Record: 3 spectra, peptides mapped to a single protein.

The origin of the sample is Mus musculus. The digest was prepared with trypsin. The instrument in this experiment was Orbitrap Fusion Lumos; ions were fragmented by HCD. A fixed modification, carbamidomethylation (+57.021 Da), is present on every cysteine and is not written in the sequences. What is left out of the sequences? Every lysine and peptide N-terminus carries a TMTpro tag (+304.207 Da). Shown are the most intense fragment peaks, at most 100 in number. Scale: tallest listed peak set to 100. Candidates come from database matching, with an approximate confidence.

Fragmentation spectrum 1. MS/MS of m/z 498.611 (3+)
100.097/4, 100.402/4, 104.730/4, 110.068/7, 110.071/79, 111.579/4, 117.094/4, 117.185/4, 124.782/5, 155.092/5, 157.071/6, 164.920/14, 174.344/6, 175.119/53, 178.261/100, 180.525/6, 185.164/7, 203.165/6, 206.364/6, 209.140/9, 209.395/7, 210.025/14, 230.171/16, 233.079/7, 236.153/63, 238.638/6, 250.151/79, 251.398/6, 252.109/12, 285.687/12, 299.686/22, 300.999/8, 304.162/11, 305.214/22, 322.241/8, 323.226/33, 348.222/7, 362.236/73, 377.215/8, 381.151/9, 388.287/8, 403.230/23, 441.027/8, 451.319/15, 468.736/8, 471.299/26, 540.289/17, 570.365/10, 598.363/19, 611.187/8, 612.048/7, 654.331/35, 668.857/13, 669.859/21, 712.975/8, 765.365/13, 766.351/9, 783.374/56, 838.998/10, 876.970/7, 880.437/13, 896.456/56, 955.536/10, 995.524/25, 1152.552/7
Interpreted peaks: 250.151 is b2^2, 110.071 is imm. H, 362.236 is b1, 783.374 is y6, 896.456 is y7, 175.119 is y1, 654.331 is y5, 471.299 is a2, 995.524 is y8, 403.230 is y3, 305.214 is intact tag, 299.686 is b3^2, 598.363 is b3, 540.289 is y4, 765.365 is y6-18, 252.109 is internal NH, 304.162 is y2, 570.365 is a3, 766.351 is y6-17, 381.151 is internal ENH
Putative peptide: GHVLENHVER (0.99)

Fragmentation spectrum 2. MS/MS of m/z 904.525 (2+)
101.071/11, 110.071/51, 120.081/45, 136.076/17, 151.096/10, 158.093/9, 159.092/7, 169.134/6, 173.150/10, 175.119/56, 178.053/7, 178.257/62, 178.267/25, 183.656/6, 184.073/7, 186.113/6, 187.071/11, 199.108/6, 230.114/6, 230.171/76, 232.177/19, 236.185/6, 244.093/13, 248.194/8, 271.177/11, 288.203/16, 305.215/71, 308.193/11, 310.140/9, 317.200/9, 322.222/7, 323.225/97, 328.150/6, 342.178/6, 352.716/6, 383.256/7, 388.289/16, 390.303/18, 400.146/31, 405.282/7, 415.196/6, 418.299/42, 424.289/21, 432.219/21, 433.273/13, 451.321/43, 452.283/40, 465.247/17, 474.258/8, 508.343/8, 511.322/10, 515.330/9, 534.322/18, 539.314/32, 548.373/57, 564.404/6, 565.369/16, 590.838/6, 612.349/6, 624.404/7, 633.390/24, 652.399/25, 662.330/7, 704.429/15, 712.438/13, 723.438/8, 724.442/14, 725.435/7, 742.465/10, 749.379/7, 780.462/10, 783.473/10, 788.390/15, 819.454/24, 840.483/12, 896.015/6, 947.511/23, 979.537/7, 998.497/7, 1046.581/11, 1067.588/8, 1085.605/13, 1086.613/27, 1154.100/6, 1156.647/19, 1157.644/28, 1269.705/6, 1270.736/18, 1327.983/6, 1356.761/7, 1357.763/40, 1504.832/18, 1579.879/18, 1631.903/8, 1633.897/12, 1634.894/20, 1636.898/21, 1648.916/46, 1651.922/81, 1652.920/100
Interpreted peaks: 305.215 is intact tag, 175.119 is y1, 120.081 is imm. F, 452.283 is b1, 539.314 is b2, 652.399 is b3, 424.289 is a1, 1156.647 is y12, 288.203 is y2, 1085.605 is y11, 271.177 is y2-17, 742.465 is y7, 780.462 is b5, 511.322 is a2, 515.330 is y5, 158.093 is y1-17, 1067.588 is y11-18, 723.438 is b4, 624.404 is a3, 1356.761 is y14, 725.435 is y7-17, 342.178 is internal NLN, 896.015 is precursor-17^2, 230.114 is internal GAT, 612.349 is y6-17
Putative peptide: FSLAGATNLNGGLLR (0.99)

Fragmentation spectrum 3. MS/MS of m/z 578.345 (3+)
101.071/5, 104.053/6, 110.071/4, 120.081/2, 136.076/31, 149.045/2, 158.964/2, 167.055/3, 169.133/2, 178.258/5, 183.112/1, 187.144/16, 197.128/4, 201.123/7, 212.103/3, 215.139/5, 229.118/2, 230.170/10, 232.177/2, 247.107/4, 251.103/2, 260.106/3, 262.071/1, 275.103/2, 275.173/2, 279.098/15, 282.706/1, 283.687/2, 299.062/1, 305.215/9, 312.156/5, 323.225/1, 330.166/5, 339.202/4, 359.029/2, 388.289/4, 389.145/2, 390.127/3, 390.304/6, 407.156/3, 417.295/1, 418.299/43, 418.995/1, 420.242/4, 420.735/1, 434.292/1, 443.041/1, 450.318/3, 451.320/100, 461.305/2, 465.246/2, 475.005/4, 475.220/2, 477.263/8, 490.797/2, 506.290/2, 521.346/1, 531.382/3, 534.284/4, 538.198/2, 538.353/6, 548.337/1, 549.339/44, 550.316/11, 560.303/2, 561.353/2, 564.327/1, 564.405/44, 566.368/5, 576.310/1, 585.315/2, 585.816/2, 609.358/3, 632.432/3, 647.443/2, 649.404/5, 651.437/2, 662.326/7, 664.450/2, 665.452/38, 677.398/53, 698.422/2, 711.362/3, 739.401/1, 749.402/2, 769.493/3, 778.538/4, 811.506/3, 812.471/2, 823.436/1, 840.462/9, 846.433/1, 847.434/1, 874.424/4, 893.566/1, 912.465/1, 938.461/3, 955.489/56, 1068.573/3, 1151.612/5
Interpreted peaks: 451.320 is y1, 955.489 is b5, 677.398 is b3, 549.339 is b2, 564.405 is y2, 418.299 is b1, 665.452 is y3, 136.076 is imm. Y, 187.144 is internal IT-28, 279.098 is internal YD, 305.215 is intact tag, 840.462 is b4, 201.123 is internal DI-28, 390.304 is a1, 104.053 is imm. M, 312.156 is internal DIT-18, 1151.612 is b7-18, 215.139 is internal IT, 101.071 is imm. Q, 330.166 is internal DIT, 649.404 is a3, 778.538 is y4, 197.128 is internal IT-18, 407.156 is internal QYD, 1068.573 is b6, 260.106 is internal MQ, 938.461 is b5-17, 812.471 is a4, 251.103 is internal YD-28, 229.118 is internal DI, 647.443 is y3-18, 538.198 is internal MQYD, 823.436 is b4-17, 434.292 is y1-17, 893.566 is y5, 521.346 is a2, 282.706 is y2^2
Putative peptide: LMQYDITIK (0.99)

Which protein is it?
Inter-alpha-trypsin inhibitor heavy chain H1 (Itih1, Q61702).

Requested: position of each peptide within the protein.
LMQYDITIK (169-177), FSLAGATNLNGGLLR (359-373), GHVLENHVER (552-561).

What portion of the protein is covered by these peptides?
34 of its 907 residues (4%).